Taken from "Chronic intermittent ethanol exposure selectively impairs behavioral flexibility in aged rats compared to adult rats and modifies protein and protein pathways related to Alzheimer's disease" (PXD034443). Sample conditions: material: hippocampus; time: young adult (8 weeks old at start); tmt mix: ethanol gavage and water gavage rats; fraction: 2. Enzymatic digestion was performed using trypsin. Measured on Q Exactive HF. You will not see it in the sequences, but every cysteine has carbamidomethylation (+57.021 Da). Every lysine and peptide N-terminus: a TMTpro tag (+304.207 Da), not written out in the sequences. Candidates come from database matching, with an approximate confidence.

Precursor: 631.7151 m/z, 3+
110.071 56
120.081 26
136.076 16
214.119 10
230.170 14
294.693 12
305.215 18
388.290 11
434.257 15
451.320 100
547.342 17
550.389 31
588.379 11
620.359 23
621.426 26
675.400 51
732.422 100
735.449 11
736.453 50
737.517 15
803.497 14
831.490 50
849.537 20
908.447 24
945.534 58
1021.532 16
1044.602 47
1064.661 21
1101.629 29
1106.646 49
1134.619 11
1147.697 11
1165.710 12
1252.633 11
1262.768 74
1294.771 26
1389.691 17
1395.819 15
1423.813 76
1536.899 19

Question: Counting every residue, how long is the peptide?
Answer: Residue count: 12.

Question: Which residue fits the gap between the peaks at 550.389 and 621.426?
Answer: gap=71.037; residue=alanine (A); residue mass=71.037

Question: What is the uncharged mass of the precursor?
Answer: 1892.123 Da, where the mass equals 3 times (m/z − 1.00728).

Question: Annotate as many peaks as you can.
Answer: 214.119 = int. VN | 305.215 = cleaved tag | 434.257 = b1 | 451.320 = y1 | 547.342 = b2 | 550.389 = y2 | 621.426 = y3 | 675.400 = b3 | 732.422 = b4 | 736.453 = y4 | 803.497 = a5 | 831.490 = b5 | 849.537 = y5 | 945.534 = b6 | 1044.602 = b7

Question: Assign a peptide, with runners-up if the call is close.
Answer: ELQGVNVIDAVK
Estimated probability: 99%